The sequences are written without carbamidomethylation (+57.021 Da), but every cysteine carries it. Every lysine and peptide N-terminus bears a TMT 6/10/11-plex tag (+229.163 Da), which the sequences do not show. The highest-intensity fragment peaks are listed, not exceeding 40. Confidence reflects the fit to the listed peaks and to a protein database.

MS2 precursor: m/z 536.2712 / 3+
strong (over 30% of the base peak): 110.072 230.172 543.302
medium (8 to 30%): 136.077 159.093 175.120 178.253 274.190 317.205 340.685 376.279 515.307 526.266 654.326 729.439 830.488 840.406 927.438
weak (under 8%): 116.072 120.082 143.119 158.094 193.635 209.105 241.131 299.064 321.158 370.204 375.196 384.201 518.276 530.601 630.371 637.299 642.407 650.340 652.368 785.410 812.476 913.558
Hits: {"SPEHSWQTSYR": 0.99}
Mods: only the fixed ones; Calculated mass: 1605.7739 Da; Precursor mass error: +11.1 ppm; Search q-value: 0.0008; Species: Desulfitobacterium hafniense; Observed mass: 1605.792 Da
Fragment ions: 175.120 -> y1+ | 526.266 -> y4+ | 654.326 -> y5+ | 840.406 -> y6+ | 927.438 -> y7+ | 317.205 -> b1+ | 543.302 -> b3+ | 340.685 -> b4++ | 384.201 -> b5++ | 158.094 -> y1-NH3+ | 321.158 -> y2-NH3+ | 637.299 -> y5-NH3+ | 375.196 -> b5-H2O++ | 515.307 -> a3+ | 110.072 -> imm. H | 136.077 -> imm. Y | 159.093 -> imm. W | 230.172 -> whole tag

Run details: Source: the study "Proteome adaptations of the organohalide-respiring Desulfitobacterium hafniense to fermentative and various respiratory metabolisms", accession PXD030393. In terms of species, the sample is from Desulfitobacterium hafniense DCB-2. The sample: strain: DCB-2; material: cells; extract: OFF-Gel peptide fraction; fraction: 09. Proteins were subjected to digestion with trypsin. MS instrument: Orbitrap Fusion Lumos | fragmentation: HCD.